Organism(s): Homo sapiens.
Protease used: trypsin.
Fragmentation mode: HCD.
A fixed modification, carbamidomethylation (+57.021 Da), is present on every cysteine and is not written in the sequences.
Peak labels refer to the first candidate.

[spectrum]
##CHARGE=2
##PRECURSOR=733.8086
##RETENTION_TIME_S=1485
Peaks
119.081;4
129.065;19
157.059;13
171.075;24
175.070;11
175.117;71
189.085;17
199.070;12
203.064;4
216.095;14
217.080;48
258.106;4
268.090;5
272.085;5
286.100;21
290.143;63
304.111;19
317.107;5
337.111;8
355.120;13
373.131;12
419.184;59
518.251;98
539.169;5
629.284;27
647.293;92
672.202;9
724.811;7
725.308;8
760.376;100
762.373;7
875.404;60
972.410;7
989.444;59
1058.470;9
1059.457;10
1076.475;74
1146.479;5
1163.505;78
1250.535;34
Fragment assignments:
y(1) +R	175.117
y(2) +D	290.143
y(3) +E	419.184
y(4) +V	518.251
y(5) +E	647.293
y(6) +L	760.376
y(7) +D	875.404
y(8) +N	989.444
y(9) +S	1076.475
y(10) +S	1163.505
y(11) +S	1250.535
b(2) +TN(deam)	217.080
b(3) +S	304.111
y(5)-18	629.284
y(8)-17	972.410
y(9)-18	1058.470
y(9)-17	1059.457
y(10)-17	1146.479
b(2)-18	199.070
b(3)-18	286.100
b(4)-18	373.131
a(2)	189.085
internal SS-18	157.059
internal SS	175.070
internal N(deam)S	203.064
internal SND	317.107
Match: TN(deam)SSSNDLEVEDR
Posterior probability: 0.99
Modifications: deamidation on N2; Elemental formula: C56H91N17O29; Calculated mass: 1465.6169 Da; Precursor mass error: -9.7 ppm; Explained intensity: 88%; Cleavages seen: 11 of 12; Source protein: Spindle and kinetochore-associated protein 3 (SKA3, Q8IX90); Species: Homo sapiens; Measured neutral mass: 1465.603 Da; Stretches of unproven order: T1-N2